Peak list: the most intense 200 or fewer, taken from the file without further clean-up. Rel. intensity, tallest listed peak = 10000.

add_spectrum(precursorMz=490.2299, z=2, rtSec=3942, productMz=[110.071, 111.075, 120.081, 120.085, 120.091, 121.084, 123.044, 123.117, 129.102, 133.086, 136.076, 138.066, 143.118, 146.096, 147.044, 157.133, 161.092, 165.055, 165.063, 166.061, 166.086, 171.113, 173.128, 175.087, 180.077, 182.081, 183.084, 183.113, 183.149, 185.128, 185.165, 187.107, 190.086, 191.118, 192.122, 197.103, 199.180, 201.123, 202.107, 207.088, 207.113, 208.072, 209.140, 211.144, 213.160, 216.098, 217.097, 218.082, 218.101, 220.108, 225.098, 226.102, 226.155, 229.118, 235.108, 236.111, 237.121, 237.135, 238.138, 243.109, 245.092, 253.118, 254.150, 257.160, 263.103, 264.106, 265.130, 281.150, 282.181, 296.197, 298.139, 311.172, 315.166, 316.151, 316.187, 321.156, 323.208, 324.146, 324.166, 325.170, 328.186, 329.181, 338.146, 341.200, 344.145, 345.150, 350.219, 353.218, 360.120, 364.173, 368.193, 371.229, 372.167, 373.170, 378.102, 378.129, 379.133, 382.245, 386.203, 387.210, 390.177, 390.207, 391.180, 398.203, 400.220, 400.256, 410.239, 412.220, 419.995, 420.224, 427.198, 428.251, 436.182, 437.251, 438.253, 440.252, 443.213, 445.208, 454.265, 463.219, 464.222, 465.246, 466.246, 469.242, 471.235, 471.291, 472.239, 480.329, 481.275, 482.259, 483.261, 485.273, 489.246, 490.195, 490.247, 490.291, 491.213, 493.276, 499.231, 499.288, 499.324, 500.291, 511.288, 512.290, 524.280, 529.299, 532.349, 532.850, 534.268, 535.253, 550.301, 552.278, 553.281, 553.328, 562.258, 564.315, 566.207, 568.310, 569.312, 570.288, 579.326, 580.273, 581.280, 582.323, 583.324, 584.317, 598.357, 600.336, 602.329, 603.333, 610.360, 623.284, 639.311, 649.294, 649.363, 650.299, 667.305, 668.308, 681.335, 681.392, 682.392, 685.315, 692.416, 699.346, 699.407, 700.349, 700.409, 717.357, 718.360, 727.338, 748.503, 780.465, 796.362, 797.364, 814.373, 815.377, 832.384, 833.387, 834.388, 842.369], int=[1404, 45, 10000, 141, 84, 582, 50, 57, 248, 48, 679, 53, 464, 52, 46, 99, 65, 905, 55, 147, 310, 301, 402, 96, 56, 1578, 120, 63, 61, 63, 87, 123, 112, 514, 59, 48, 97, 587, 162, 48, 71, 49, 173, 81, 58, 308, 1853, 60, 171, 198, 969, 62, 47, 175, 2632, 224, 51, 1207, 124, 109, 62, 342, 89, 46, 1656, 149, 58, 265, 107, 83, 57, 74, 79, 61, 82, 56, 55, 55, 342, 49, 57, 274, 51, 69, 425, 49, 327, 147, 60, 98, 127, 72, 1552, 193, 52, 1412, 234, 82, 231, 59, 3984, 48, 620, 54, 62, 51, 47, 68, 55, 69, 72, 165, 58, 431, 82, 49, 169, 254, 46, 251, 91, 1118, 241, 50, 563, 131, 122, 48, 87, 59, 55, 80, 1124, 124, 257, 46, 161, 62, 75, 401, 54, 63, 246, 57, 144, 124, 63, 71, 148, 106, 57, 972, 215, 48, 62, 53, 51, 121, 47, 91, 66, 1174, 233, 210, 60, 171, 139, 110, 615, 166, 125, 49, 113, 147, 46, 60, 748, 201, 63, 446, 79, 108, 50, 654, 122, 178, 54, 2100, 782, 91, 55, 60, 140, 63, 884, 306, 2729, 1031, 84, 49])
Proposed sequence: FDDIVHSF [secure]
Modified residues: none | Molecular formula: C46H62N10O14 | Theoretical neutral mass: 978.4447 Da | Source protein: Fatty acid synthase (FASN, P49327) | Residues: 546-553 | Precursor neutral mass: 978.445 Da | Stretches of unproven order: I4-V5
Annotation: y1 at 166.086, y2 at 253.118, y3 at 390.177, y5 at 602.329, y6 at 717.357, y7 at 832.384, b2 at 263.103, b3 at 378.129, b6 at 727.338, b6++ at 364.173, b7 at 814.373, y3-H2O at 372.167, y4-H2O at 471.235, y5-H2O at 584.317, y6-H2O at 699.346, b2-H2O at 245.092, b3-H2O at 360.120, b7-H2O at 796.362, a2 at 235.108, IV-CO internal at 185.165, HS-CO internal at 197.103, DI-CO internal at 201.123, HS-H2O internal at 207.088, VH-CO internal at 209.140, IV internal at 213.160, HS internal at 225.098, DI internal at 229.118, VH internal at 237.135, VHS internal at 324.166, DIV internal at 328.186, DDI internal at 344.145, IVH internal at 350.219, IVHS internal at 437.251, DDIV internal at 443.213, DIVH internal at 465.246, imm(H) at 110.071, imm(F) at 120.081, imm(H) 13C at 111.075, imm(F) 13C at 121.084, HS internal 13C at 226.102, a2 13C at 236.111, VH internal 13C at 238.138, b2 13C at 264.106, VHS internal 13C at 325.170, DDI internal 13C at 345.150, y3-H2O 13C at 373.170, b3 13C at 379.133, y3 13C at 391.180, IVHS internal 13C at 438.253, DIVH internal 13C at 466.246, y4-H2O 13C at 472.239, y5 13C at 603.333, y6-H2O 13C at 700.349, y6 13C at 718.360, b7-H2O 13C at 797.364, b7 13C at 815.377, y7 13C at 833.387, y7 13C2 at 834.388

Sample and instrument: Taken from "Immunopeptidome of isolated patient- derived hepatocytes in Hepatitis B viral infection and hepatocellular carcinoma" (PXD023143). In terms of species, the sample is from Homo sapiens. Experimental condition: extract: HLA-I bound peptides (immunoprecipitation). Keep in mind that nobody digested this sample with a protease before measuring it. Data were collected with HCD fragmentation on Orbitrap Fusion Lumos.